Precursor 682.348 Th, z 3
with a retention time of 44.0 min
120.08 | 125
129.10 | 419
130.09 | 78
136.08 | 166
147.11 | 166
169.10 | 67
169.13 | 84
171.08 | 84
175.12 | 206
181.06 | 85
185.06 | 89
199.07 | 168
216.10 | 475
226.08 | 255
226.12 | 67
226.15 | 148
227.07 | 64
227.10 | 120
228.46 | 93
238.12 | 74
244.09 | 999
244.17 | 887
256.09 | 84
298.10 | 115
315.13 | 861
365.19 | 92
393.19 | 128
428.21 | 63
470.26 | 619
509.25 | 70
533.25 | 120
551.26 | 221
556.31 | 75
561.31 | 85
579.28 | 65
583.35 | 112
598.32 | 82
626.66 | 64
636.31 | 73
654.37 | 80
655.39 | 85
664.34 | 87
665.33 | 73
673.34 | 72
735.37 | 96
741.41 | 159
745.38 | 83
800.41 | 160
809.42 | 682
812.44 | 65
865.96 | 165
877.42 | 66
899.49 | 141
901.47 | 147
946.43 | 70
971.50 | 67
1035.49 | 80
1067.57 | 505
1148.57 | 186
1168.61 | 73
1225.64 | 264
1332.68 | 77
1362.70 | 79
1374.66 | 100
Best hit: NEALPSAHGTPASASALPEPK
Est. probability: 0.99
Elemental formula: C88H141N25O31
Share of listed intensity explained: 74%
Bonds covered: 15 of 20
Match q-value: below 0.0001
Protein's organism: Homo sapiens
Neutral mass: 2044.022 Da
Annotation: 129.10 y1-H2O, 130.09 y1-NH3, 147.11 y1, 169.10 int PA, 216.10 a2, 226.08 b2-H2O, 226.15 y2-H2O, 227.07 b2-NH3, 227.10 int PE, 244.09 b2, 244.17 y2, 298.10 b3-NH3, 315.13 b3, 393.19 int PSAH, 428.21 b4, 470.26 y4, 551.26 int PSAHGT, 583.35 y5, 654.37 y6, 665.33 b7-H2O, 673.34 y14-NH3(2+), 741.41 y7, 800.41 y17-H2O(2+), 809.42 y17(2+), 812.44 y8, 865.96 y18(2+), 877.42 b9, 899.49 y9, 901.47 y19(2+), 1067.57 y11, 1168.61 y12, 1225.64 y13, 1362.70 y14

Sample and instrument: Species sampled: Homo sapiens. Sample details: strain: HEK-293T; material: nuclear extract; extract: mNeonGreen-Trap immunoprecipitation. Proteins were proteolysed with trypsin. Fragmentation: HCD; instrument: Orbitrap Exploris 480.